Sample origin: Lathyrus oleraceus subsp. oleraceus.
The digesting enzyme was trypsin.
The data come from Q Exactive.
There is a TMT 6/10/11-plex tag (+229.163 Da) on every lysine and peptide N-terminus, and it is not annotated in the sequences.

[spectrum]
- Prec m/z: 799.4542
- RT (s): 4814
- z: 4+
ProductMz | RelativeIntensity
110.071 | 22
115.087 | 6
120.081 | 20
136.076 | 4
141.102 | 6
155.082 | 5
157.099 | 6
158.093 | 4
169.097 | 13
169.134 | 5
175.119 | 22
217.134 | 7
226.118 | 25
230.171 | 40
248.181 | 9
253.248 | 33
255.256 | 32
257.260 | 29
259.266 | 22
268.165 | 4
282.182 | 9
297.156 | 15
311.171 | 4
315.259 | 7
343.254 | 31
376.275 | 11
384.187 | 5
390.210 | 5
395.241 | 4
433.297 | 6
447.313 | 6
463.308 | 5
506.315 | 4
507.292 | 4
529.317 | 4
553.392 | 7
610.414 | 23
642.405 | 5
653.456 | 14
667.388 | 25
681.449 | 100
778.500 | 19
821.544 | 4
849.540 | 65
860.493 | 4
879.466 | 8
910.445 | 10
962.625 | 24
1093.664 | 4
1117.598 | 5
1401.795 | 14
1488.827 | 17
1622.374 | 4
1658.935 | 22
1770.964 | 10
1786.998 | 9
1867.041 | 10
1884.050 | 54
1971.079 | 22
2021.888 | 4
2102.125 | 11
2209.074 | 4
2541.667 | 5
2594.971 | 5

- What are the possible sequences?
  LPLGAPALMMSPQAVSPGLVRPDLLHER
Probability correct: 99%

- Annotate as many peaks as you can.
  y1	175.119
y5	667.388
y7	879.466
y12	1401.795
y13	1488.827
y15	1658.935
y16	1786.998
y17	1884.050
y18	1971.079
y19	2102.125
b1	343.254
b3	553.392
b4	610.414
b5	681.449
b6	778.500
b7	849.540
b8	962.625
b9	1093.664
y1-NH3	158.093
a1	315.259
a5	653.456
a7	821.544
internal AP-CO	141.102
internal PG	155.082
internal AP	169.097
internal PQ	226.118
internal PLG	268.165
internal PAL	282.182
internal PQA	297.156
internal SPQA	384.187
internal PLGAPA	507.292
Imm-H	110.071
whole tag	230.171

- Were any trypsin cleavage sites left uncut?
  Zero.

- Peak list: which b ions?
  b1, b3, b4, b5, b6, b7, b8 and b9.

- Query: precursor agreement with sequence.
  The m/z calculates to 799.4490, so the error is +6.4 ppm.